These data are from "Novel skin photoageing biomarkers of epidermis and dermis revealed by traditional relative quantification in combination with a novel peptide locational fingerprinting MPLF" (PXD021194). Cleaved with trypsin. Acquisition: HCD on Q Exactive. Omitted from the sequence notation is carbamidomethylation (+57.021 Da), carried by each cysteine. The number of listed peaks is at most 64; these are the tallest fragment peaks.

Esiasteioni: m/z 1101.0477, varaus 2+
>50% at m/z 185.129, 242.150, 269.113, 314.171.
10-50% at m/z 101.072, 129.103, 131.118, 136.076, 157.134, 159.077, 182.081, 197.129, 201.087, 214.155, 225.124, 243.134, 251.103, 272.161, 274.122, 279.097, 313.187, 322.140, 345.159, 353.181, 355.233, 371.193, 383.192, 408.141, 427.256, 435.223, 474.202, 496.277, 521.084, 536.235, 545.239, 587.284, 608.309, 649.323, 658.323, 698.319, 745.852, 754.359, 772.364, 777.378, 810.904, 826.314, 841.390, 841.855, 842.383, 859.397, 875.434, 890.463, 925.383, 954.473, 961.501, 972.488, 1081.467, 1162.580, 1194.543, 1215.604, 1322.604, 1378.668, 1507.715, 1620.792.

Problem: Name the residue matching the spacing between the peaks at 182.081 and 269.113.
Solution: The step is 87.032; serine (S) has residue mass 87.032 and matches it.

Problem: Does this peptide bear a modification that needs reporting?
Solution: Nope.

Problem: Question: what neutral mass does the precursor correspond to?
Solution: 2200.081 Da. Working: subtract the proton mass 1.00728 from the m/z, then multiply by 2.

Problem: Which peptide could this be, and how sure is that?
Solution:
1. IAELCANSIKDYELQLASY, 99%

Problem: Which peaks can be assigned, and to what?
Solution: 314.171 -> b3, 185.129 -> b2, 269.113 -> y2, 242.150 -> internal LQ, 136.076 -> Imm-Y, 1507.715 -> b13, 157.134 -> a2, 754.359 -> b13²⁺, 101.072 -> Imm-Q, 182.081 -> y1, 427.256 -> b4, 251.103 -> y2-H2O, 313.187 -> internal QLA, 201.087 -> internal AE, 1378.668 -> b12, 1215.604 -> b11, 159.077 -> internal AS, 408.141 -> internal DYE, 214.155 -> internal LQ-CO, 474.202 -> internal AELC, 859.397 -> b8, 536.235 -> internal KDYE, 658.323 -> b6, 841.390 -> b8-H2O, 355.233 -> internal LQL, 243.134 -> internal EL, 272.161 -> internal LAS, 1620.792 -> b14, 225.124 -> internal EL-H2O, 972.488 -> b9, 274.122 -> internal LC, 810.904 -> b14²⁺, 353.181 -> internal ELQ-H2O, 279.097 -> internal DY, 608.309 -> b11²⁺, 371.193 -> internal ELQ, 954.473 -> b9-H2O, 435.223 -> y4-H2O, 772.364 -> b7, 587.284 -> b5, 322.140 -> y3-H2O, 345.159 -> internal LCA, 745.852 -> b13-NH3²⁺

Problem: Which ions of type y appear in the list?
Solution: y1 and y2.

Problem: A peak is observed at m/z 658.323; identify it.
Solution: Peak m/z 658.323 -> b6: the first 6 residues (IAELCA), charge 1+.

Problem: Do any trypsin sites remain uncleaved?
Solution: Cleavage was missed after K10, for a total of 1.